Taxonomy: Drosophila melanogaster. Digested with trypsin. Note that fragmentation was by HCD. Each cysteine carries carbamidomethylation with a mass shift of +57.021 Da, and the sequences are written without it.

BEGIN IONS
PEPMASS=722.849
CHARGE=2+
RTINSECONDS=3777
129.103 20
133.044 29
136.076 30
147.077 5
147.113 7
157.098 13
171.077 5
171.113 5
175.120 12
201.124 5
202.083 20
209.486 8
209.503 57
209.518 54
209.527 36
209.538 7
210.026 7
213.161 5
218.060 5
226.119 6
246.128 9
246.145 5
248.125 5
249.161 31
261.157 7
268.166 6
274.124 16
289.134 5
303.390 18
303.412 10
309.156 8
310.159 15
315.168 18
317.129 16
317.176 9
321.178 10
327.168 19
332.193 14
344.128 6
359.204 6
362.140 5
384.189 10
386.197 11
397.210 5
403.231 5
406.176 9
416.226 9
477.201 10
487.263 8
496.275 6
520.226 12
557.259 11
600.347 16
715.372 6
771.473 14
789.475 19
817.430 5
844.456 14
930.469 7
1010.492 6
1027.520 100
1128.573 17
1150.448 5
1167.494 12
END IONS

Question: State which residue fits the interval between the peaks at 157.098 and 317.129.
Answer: The interval measures 160.031 and matches cysteine (C) with carbamidomethylation, residue mass 160.031.

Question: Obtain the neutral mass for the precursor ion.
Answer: The value is 1443.683 Da, the product of (m/z − 1.00728) and 2.

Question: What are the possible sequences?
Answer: VGCTPNTDLAGPSR
Confidence in the match: 0.99

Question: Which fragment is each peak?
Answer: 129.103 (a2); 133.044 (imm C(cam)); 157.098 (b2); 175.120 (y1); 226.119 (int(AGP)); 289.134 (a3); 317.129 (b3); 359.204 (y3); 416.226 (y4); 487.263 (y5); 600.347 (y6); 715.372 (y7); 930.469 (y9); 1010.492 (y10-NH3); 1027.520 (y10); 1128.573 (y11)